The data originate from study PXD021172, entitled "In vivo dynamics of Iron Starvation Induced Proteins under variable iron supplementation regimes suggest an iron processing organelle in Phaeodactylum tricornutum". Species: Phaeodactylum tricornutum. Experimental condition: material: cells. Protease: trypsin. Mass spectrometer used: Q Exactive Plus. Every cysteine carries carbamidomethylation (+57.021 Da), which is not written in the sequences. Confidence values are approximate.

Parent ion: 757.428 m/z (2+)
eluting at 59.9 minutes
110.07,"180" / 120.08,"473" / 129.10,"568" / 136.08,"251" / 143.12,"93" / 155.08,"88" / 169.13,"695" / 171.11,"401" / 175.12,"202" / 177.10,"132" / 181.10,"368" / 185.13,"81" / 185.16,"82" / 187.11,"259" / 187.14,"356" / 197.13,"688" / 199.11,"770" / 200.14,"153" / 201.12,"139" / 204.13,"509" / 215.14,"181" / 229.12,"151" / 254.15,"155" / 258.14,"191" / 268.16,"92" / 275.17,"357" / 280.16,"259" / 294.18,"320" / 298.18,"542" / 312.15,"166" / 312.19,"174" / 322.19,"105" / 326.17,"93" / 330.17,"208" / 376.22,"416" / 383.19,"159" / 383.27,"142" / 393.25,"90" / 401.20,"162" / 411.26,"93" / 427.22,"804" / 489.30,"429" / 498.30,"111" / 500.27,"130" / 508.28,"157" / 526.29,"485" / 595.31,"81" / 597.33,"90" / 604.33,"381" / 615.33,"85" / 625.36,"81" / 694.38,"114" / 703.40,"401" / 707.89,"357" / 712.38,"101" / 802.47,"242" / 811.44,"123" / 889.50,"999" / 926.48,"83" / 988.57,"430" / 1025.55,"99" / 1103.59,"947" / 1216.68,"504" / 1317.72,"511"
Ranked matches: unassigned
Observed mass: 1512.841 Da